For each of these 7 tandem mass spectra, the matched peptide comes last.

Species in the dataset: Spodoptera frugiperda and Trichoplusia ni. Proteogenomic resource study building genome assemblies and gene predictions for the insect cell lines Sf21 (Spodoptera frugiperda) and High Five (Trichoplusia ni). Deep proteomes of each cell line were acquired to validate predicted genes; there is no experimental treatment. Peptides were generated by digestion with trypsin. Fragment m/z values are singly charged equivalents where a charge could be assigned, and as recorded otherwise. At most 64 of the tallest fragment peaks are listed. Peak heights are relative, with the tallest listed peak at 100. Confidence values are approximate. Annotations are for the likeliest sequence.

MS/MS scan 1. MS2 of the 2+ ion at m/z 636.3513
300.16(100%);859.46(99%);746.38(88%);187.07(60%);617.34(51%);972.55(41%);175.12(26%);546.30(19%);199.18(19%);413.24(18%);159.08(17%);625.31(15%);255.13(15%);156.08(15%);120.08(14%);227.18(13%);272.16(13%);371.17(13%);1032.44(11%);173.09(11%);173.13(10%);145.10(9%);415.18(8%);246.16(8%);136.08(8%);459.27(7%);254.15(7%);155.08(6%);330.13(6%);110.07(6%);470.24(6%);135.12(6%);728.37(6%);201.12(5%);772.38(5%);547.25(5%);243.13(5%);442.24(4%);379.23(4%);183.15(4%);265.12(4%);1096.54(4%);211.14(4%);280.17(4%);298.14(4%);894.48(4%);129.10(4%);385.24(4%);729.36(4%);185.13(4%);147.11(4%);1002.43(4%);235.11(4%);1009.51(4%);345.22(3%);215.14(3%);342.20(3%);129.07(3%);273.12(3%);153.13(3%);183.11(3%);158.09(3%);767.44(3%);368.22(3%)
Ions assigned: y1 +R at 175.12, y2 +A at 246.16, y3 +V at 345.22, y4 +N at 459.27, y5 +S at 546.30, y6 +A at 617.34, y7 +E at 746.38, y8 +L at 859.46, y9 +L at 972.55, b2 +DA at 187.07, b3 +L at 300.16, b4 +L at 413.24, y1-NH3 at 158.09, y4-NH3 at 442.24, y7-H2O at 728.37, b10-NH3 at 1009.51, a2 at 159.08, a3 at 272.16, a4 at 385.24, internal AL at 185.13, internal LL-CO at 199.18, internal LE-CO at 215.14, internal LL at 227.18, internal LE at 243.13, internal ASN at 273.12
Peptide call: DALLLEASNVAR
How sure: 99%
Molecular formula: C54H94N16O19

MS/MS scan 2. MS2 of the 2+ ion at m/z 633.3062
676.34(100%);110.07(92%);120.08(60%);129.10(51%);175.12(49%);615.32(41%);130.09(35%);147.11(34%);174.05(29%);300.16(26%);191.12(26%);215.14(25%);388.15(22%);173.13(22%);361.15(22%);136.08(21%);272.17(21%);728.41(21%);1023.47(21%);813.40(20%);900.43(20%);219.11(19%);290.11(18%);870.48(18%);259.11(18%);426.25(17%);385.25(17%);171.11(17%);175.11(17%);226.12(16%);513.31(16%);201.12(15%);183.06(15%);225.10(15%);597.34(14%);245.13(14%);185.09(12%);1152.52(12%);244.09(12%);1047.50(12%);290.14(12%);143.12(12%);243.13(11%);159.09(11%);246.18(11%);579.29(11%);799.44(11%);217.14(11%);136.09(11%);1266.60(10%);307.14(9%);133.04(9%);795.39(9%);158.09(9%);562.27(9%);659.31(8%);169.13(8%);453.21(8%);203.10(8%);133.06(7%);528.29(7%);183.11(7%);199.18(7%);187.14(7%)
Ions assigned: y1 +R at 175.12, y5 at 579.29, y6 +P at 676.34, y7 +H at 813.40, y8 +S at 900.43, y9 +F at 1047.50, b2 +AF at 219.11, b4 +FS at 453.21, y1-NH3 at 158.09, y6-NH3 at 659.31, y7-H2O at 795.39, a2 at 191.12, internal PGA at 226.12, H immonium at 110.07, F immonium at 120.08
Peptide call: AFFSHPGAFER
How sure: 99%
Molecular formula: C60H80N16O15

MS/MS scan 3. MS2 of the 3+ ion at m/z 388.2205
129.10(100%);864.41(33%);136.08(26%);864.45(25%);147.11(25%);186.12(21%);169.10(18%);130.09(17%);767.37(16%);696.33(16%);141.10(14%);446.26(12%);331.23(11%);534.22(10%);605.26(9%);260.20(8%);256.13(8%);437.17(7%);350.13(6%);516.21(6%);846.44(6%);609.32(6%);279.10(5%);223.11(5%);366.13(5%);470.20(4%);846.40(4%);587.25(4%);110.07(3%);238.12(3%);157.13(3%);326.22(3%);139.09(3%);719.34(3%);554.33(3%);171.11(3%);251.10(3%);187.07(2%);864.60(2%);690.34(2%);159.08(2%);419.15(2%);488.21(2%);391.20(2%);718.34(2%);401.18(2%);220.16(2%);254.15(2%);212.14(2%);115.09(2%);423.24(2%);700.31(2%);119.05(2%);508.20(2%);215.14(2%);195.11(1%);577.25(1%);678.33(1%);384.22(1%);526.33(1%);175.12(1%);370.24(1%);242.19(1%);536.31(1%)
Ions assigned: y1 +K at 147.11, y2 +I at 260.20, y3 +A at 331.23, y4 +D at 446.26, y5 +Y at 609.32, y8 +PAS at 864.45, b2 +LG at 171.11, b6 at 554.33, y1-H2O at 129.10, y1-NH3 at 130.09, y2-H2O at 242.19, y8-H2O at 846.44, b3-H2O²⁺ at 141.10, a6 at 526.33, internal PAS-H2O at 238.12, internal PAS at 256.13, internal YDA at 350.13, internal SYD at 366.13, internal KPAS at 384.22, internal ASYD at 437.17, internal PASYD at 534.22, internal PASYDA at 605.26, Y immonium at 136.08
Peptide call: LGKPASYDAIK
How sure: 99%
Molecular formula: C53H87N13O16

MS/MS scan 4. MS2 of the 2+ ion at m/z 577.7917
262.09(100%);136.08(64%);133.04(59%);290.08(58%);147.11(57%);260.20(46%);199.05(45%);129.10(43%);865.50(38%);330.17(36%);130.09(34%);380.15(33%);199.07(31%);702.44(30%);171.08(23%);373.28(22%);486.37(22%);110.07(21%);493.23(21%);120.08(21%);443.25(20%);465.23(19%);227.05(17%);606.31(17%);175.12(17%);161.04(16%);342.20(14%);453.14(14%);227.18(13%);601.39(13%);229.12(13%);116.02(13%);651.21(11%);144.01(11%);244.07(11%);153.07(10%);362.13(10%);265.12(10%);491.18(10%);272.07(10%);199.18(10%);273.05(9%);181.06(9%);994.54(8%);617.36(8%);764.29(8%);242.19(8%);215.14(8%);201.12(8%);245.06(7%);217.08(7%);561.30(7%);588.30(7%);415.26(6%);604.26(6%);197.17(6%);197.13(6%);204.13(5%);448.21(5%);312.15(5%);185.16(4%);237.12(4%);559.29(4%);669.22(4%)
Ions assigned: y1 +K at 147.11, y2 +L at 260.20, y3 +L at 373.28, y4 +L at 486.37, y5 +D at 601.39, y6 +T at 702.44, y7 +Y at 865.50, y8 +E at 994.54, b2 +C[Carbamidomethyl]E at 290.08, b3 +Y at 453.14, b5 +TD at 669.22, y1-H2O at 129.10, y1-NH3 at 130.09, y2-H2O at 242.19, b2-H2O at 272.07, b5-H2O at 651.21, b6-H2O at 764.29, a1 at 133.04, a2 at 262.09, internal TD-H2O at 199.07, internal LL-CO at 199.18, internal DL-CO at 201.12, internal TD at 217.08, internal LL at 227.18, internal DL at 229.12, internal YT-CO at 237.12, internal YT at 265.12, internal TDL-H2O at 312.15, internal TDL at 330.17, internal DLL at 342.20, internal YTD-H2O at 362.13, internal YTD at 380.15, internal TDLL at 443.25, internal YTDL at 493.23, Y immonium at 136.08
Peptide call: C[Carbamidomethyl]EYTDLLLK
How sure: 99%
Molecular formula: C51H83N11O17S

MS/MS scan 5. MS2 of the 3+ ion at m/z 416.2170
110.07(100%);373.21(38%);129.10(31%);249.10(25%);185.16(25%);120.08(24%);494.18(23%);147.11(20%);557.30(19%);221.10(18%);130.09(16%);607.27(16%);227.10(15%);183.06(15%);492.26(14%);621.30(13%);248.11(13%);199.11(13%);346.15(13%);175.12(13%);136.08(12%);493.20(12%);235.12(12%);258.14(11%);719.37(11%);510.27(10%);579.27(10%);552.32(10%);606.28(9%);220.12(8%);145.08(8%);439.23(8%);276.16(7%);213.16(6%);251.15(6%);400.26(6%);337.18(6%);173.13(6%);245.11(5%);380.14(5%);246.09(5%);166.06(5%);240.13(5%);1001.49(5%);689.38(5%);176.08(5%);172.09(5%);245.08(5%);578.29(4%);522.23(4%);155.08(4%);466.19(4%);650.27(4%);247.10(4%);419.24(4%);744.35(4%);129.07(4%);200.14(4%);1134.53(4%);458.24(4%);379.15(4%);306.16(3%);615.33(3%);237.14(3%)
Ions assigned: y1 +K at 147.11, y2 +E at 276.16, y3 +P at 373.21, y4 +H at 510.27, y1-H2O at 129.10, y1-NH3 at 130.09, y2-H2O at 258.14, y4-H2O at 492.26, b2-H2O at 248.11, b2-NH3 at 249.10, b3-H2O at 379.15, b3-NH3 at 380.14, b4-H2O at 493.20, b4-NH3 at 494.18, b4-H2O²⁺ at 247.10, b5-H2O at 606.28, b5-NH3 at 607.27, b6-H2O at 719.37, internal PE-CO at 199.11, internal PE at 227.10, internal HP at 235.12, internal MN at 246.09, internal LH at 251.15, H immonium at 110.07
Peptide call: QHMNILHPEK
How sure: 90%
Molecular formula: C54H87N17O15S

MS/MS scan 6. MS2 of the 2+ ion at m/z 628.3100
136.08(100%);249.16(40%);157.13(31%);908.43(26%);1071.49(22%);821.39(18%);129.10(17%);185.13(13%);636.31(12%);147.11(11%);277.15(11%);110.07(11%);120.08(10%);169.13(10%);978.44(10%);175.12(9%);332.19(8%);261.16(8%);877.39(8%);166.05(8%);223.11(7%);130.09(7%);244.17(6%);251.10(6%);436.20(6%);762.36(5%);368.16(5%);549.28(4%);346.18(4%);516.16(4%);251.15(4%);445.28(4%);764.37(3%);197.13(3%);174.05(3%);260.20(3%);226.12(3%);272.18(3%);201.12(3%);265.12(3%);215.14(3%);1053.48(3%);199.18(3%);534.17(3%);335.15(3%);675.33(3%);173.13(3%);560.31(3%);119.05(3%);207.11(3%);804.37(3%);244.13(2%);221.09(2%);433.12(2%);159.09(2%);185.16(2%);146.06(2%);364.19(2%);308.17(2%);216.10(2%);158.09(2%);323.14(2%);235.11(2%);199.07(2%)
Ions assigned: y1 +R at 175.12, y2 +C[Carbamidomethyl] at 335.15, y3 +T at 436.20, y4 +L at 549.28, y5 +S at 636.31, y6 +Q at 764.37, y7 +G at 821.39, y8 +S at 908.43, y9 +Y at 1071.49, b2 +AI at 185.13, y1-NH3 at 158.09, y7-NH3 at 804.37, y9-H2O at 1053.48, a2 at 157.13, internal SL-CO at 173.13, internal LT-H2O at 197.13, internal SL at 201.12, internal LT at 215.14, internal QS at 216.10, internal YS-CO at 223.11, internal IY-CO at 249.16, internal YS at 251.10, internal IY at 277.15, internal IYS-H2O at 346.18, internal IYS at 364.19, Y immonium at 136.08
Peptide call: AIYSGQSLTC[Carbamidomethyl]R
How sure: 99%
Molecular formula: C52H86N16O18S

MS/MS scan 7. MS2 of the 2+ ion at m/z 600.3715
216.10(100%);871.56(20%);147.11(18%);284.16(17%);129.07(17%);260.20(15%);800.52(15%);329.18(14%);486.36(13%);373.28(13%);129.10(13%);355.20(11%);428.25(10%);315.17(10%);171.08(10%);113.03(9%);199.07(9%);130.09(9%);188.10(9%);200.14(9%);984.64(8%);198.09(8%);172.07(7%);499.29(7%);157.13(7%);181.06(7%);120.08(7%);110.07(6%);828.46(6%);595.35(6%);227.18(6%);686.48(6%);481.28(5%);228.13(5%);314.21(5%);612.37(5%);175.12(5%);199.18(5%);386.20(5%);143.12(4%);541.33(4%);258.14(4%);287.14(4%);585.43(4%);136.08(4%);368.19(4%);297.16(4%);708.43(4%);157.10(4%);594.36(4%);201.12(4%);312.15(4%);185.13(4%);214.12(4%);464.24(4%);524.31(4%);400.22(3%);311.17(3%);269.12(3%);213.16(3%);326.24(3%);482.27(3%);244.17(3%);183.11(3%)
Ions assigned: y1 +K at 147.11, y2 +L at 260.20, y3 +L at 373.28, y4 +L at 486.36, y5 +V at 585.43, y6 +T at 686.48, y7 +N at 800.52, y8 +A at 871.56, y9 +L at 984.64, b2 +TN at 216.10, b3 +L at 329.18, b4 +A at 400.22, y1-H2O at 129.10, y1-NH3 at 130.09, y10-NH3²⁺ at 541.33, b2-H2O at 198.09, b2-NH3 at 199.07, b3-H2O at 311.17, b3-NH3 at 312.15, a2 at 188.10, internal LA-CO at 157.13, internal TV-H2O at 183.11, internal LA at 185.13, internal LL-CO at 199.18, internal NL-CO at 200.14, internal TV at 201.12, internal VL at 213.16, internal LL at 227.18, internal NL at 228.13, internal ANT-H2O at 269.12, internal ANT at 287.14, internal NTV-H2O at 297.16, internal TVL at 314.21, internal NTV at 315.17, internal VLL at 326.24, internal ANTV at 386.20, internal NTVL at 428.25
Peptide call: TNLANTVLLLK
How sure: 99%
Molecular formula: C54H98N14O16